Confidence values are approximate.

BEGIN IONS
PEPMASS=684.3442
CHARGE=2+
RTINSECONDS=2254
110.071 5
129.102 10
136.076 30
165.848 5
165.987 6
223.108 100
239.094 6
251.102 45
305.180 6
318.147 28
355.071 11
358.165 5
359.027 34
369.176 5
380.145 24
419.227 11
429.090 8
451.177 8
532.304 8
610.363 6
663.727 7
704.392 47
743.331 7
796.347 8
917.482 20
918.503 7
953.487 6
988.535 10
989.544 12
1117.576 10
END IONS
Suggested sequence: SYEANVTALNASK
Confidence: almost certain, 99%
PTMs: none
Chemical formula: C58H94N16O22
Monoisotopic mass: 1366.6729 Da
Precursor mass error: +0.7 ppm
Share of listed intensity explained: 69%
Backbone bonds with an ion: 7 of 12
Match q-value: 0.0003
Neutral mass: 1366.674 Da
Peak identities: y_3 = 305.180 | y_4 = 419.227 | y_5 = 532.304 | y_7 = 704.392 | y_9 = 917.482 | y_10 = 988.535 | y_11 = 1117.576 | b_2 = 251.102 | b_3 = 380.145 | b_4 = 451.177 | y_1-H2O = 129.102 | a_2 = 223.108 | imm(Y) = 136.076 | y_10 13C = 989.544

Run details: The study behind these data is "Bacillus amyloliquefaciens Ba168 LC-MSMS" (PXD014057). Material from Bacillus amyloliquefaciens was analysed. Recorded for this sample: strain: Ba168 (CGMCC 6462); material: culture supernatant proteins; medium: inorganic nitrogen medium (glucose, ammonium sulfate); time: 72 h; extract: ammonium sulfate precipitate, tryptic digest. The peptides come from proteins digested with trypsin. Tandem mass spectra were obtained on Q Exactive.